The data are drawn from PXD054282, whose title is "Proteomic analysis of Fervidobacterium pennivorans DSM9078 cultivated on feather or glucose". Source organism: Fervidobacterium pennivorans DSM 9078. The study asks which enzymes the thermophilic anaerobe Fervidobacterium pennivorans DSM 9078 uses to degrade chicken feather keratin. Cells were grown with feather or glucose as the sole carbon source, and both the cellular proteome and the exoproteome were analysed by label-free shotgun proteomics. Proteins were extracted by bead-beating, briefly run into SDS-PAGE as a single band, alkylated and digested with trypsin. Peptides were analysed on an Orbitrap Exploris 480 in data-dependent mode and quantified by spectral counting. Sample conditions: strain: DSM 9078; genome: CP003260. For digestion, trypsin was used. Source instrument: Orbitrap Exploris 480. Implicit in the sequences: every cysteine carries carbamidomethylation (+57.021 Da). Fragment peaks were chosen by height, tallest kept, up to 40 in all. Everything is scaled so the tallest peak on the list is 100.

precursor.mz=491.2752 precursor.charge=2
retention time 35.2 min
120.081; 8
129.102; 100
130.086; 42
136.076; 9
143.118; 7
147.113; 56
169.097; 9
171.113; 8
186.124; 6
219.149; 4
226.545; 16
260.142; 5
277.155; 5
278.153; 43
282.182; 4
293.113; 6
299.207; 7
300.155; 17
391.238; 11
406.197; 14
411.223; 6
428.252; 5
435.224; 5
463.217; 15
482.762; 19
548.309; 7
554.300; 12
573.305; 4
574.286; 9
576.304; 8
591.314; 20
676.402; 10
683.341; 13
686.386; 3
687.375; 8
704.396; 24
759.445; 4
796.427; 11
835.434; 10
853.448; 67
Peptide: KGIEYLMK
Probability: 99%
Modifications: none
Elemental formula: C45H76N10O12S
Matched intensity: 92%
From protein: Dihydrolipoyl dehydrogenase (Ferpe_0825, H9UBP8)
Position in protein: 95-102
Taxon: Fervidobacterium pennivorans
Precursor neutral mass: 980.536 Da
Peak annotations:
120.081; 8 = unassigned
129.102; 100 = y1-H2O
130.086; 42 = y1-NH3
136.076; 9 = immonium Y
143.118; 7 = internal GI-CO
147.113; 56 = y1
169.097; 9 = b2-NH3
171.113; 8 = internal GI
186.124; 6 = b2
219.149; 4 = unassigned
226.545; 16 = unassigned
260.142; 5 = y2-H2O
277.155; 5 = internal YL
278.153; 43 = y2
282.182; 4 = b3-NH3
293.113; 6 = internal EY
299.207; 7 = b3
300.155; 17 = internal GIE
391.238; 11 = y3
406.197; 14 = internal IEY
411.223; 6 = b4-NH3
428.252; 5 = b4
435.224; 5 = unassigned
463.217; 15 = internal GIEY
482.762; 19 = precursor-NH3++
548.309; 7 = unassigned
554.300; 12 = y4
573.305; 4 = b5-H2O
574.286; 9 = b5-NH3
576.304; 8 = unassigned
591.314; 20 = b5
676.402; 10 = a6
683.341; 13 = y5
686.386; 3 = b6-H2O
687.375; 8 = b6-NH3
704.396; 24 = b6
759.445; 4 = unassigned
796.427; 11 = y6
835.434; 10 = b7
853.448; 67 = y7